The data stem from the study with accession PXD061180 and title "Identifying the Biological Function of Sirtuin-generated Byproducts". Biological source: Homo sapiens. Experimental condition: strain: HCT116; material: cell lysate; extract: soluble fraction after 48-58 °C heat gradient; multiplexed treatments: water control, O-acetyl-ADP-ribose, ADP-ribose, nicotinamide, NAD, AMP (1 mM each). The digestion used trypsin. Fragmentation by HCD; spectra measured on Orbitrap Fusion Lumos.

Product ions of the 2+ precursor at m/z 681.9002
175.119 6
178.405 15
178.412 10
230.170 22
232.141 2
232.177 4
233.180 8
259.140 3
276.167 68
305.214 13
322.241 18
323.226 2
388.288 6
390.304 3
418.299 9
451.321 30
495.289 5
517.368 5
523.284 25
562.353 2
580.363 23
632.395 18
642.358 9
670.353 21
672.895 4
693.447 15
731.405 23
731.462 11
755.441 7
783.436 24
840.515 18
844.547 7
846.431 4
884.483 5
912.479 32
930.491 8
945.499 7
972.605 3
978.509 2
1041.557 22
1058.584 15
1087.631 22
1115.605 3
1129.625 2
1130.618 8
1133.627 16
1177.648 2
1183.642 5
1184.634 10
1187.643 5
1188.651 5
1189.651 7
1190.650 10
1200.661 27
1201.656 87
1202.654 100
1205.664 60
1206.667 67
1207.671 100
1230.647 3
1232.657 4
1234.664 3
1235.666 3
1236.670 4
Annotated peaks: [(276.167, "y2"), (731.405, "y6"), (1087.631, "b7"), (632.395, "b3"), (305.214, "cleaved tag"), (731.462, "b4"), (418.299, "b1"), (844.547, "b5"), (945.499, "y8"), (175.119, "y1"), (517.368, "b2"), (846.431, "y7"), (672.895, "parent-H2O²⁺"), (390.304, "a1"), (259.140, "y2-NH3"), (972.605, "b6")]
Putative peptide: (+304.21)-LVDVLQDTR, probability 0.99
Monoisotopic mass: 1361.7839 Da | Intensity explained: 19% | Bonds covered: 8 of 8 | Protein: Deoxyhypusine hydroxylase (DOHH, Q9BU89) | Location: 74-82 | Protein's organism: Homo sapiens | Observed mass: 1361.786 Da | Peptide ends: one end was not made by the enzyme